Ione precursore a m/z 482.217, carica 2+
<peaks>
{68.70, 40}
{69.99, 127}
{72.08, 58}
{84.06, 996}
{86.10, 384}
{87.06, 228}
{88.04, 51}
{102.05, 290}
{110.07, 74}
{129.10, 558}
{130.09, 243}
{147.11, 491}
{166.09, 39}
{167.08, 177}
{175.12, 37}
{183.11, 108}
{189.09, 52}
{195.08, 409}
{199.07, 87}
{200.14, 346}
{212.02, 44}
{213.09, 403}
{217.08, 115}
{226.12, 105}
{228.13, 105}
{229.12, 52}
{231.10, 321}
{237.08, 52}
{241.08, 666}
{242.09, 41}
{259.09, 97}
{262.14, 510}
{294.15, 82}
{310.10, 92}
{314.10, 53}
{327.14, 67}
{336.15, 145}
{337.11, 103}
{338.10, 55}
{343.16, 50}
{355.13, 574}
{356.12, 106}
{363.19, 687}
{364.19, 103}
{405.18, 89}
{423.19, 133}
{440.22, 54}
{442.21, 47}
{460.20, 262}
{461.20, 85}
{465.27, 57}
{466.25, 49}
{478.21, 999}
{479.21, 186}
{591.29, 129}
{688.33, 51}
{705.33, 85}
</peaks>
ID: EENIDTDK, 0.98
Chemical formula: C38H62N10O19; Protein match: UDP-N-acetylglucosamine 2-epimerase (cps4L, A0A0H2UNJ4); Species: Streptococcus pneumoniae; Order taken from the database: N3-I4
Fragment annotation:
* 86.10 = imm(L/I)
* 87.06 = imm(N)
* 88.04 = imm(D)
* 102.05 = a1
* 147.11 = y1
* 189.09 = internal DT-CO
* 199.07 = internal DT-H2O
* 200.14 = internal NI-CO
* 217.08 = internal DT
* 228.13 = internal NI
* 231.10 = a2
* 241.08 = b2-H2O
* 259.09 = b2
* 262.14 = y2
* 343.16 = internal NID
* 363.19 = y3
* 460.20 = y4-H2O
* 478.21 = y4
* 705.33 = y6

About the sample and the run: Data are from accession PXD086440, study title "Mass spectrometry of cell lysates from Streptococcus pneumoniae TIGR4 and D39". Species in the dataset: Streptococcus pneumoniae TIGR4 and Streptococcus pneumoniae D39. The digesting enzyme was trypsin. MS used: Q Exactive HF.